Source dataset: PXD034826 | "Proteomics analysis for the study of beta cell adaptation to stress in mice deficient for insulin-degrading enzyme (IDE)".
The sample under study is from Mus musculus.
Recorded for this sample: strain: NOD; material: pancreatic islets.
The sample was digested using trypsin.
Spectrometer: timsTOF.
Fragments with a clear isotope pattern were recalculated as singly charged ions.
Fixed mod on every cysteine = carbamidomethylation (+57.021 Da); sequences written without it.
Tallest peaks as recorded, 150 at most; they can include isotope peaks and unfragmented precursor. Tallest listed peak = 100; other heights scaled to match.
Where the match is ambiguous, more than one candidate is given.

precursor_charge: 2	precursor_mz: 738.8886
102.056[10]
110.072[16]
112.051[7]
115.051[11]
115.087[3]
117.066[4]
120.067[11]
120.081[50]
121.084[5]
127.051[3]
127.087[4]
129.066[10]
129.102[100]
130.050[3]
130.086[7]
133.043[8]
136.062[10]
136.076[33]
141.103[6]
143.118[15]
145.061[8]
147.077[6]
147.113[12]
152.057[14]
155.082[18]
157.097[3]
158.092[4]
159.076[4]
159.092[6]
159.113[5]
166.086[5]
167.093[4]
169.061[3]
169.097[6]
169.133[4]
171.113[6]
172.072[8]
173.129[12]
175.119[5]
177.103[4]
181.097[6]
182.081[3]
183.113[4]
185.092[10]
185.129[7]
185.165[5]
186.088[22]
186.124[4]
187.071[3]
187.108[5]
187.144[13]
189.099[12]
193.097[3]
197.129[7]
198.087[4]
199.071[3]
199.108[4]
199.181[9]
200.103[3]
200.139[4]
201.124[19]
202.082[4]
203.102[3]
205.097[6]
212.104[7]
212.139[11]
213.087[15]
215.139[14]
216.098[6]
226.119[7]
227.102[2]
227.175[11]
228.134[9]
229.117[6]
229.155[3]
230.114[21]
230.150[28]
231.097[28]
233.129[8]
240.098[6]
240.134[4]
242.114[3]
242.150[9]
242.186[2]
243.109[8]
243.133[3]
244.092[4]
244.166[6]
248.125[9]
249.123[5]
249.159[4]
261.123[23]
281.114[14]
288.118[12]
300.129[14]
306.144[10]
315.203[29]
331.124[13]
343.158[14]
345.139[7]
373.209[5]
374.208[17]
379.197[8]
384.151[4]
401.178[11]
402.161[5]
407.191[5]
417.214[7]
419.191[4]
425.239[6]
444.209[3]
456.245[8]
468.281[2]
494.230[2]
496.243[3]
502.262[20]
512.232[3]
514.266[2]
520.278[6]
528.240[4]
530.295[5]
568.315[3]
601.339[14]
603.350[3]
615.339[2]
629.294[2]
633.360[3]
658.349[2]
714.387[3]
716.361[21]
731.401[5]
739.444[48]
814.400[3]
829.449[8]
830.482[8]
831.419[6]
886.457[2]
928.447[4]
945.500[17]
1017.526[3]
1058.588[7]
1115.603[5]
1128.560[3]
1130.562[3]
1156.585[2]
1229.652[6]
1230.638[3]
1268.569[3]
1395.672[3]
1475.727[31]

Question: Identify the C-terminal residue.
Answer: Threonine (T)

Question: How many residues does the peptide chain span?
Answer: It has 14 residues.

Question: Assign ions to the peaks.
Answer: y1-H2O at 102.056 | y1 at 120.067 | immonium Y at 136.076 | GGG internal at 172.072 | b2-H2O at 212.139 | IGG internal at 228.134 | y2-H2O at 230.114 | b2 at 230.150 | y2-NH3 at 231.097 | GGQ internal at 243.109 | y2 at 248.125 | y3-NH3 at 288.118 | GGGQ internal at 300.129 | QVD internal at 343.158 | y4-NH3 at 345.139 | PYI internal at 374.208 | y5-H2O at 401.178 | y5-NH3 at 402.161 | y5 at 419.191 | IQVD internal at 456.245 | PYIQ internal at 502.262 | y6-H2O at 514.266 | PYIQV internal at 601.339 | b5 at 603.350 | b12++ at 615.339 | y7-H2O at 629.294 | b6-NH3 at 714.387 | PYIQVD internal at 716.361 | b6 at 731.401 | b7 at 830.482 | b8 at 945.500 | b9 at 1058.588 | b10 at 1115.603 | b12 at 1229.652

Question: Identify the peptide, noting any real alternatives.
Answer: TKPYIQVDIGGGQT [confident, 99%]